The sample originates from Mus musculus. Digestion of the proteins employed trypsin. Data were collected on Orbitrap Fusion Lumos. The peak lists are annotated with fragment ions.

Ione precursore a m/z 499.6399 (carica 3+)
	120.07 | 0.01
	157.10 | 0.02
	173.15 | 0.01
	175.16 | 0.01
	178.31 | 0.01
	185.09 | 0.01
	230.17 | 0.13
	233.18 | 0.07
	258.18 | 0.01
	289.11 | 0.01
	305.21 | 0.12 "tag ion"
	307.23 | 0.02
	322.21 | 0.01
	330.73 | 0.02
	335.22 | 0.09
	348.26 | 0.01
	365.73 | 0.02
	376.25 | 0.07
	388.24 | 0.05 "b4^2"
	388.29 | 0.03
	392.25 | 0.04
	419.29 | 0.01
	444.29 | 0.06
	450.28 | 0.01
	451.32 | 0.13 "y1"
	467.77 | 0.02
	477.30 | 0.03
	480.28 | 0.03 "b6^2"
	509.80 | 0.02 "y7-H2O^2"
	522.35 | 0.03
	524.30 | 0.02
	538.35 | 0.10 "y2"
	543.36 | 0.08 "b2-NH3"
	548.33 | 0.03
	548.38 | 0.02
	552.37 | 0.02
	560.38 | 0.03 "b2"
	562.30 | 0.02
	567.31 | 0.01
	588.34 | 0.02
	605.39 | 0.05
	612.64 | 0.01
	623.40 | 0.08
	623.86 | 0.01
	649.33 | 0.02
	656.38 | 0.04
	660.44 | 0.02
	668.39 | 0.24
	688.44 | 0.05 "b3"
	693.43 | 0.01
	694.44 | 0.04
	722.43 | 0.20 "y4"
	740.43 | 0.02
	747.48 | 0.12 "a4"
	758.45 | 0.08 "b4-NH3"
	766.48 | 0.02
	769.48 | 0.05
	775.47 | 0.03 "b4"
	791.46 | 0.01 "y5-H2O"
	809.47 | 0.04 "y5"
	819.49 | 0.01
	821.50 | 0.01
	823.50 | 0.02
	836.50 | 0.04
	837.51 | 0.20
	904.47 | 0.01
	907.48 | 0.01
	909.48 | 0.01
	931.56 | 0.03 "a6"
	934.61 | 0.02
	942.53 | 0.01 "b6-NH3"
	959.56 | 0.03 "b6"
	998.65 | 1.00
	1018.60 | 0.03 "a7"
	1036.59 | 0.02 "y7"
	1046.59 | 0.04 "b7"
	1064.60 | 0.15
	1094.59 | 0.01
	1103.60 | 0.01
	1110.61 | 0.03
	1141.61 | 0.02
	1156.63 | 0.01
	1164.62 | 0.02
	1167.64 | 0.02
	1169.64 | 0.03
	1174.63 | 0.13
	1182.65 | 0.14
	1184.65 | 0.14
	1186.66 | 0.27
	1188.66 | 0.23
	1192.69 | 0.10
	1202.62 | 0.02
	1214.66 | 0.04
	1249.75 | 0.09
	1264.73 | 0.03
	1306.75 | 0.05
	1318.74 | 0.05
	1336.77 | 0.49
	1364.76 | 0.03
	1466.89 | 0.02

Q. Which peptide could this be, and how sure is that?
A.
* [+304.2071]-RVQSPSSK[+304.2071] (0.99)

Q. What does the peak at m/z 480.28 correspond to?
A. The peak at m/z 480.28 is b6^2: the first 6 residues (RVQSPS), charge 2+.

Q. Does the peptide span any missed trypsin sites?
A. n = 1; after R1.

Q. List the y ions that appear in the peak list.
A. y1, y2, y4, y5 and y7.

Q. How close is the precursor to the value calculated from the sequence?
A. Referenced to the computed m/z of 499.6395, the error is +0.7 ppm.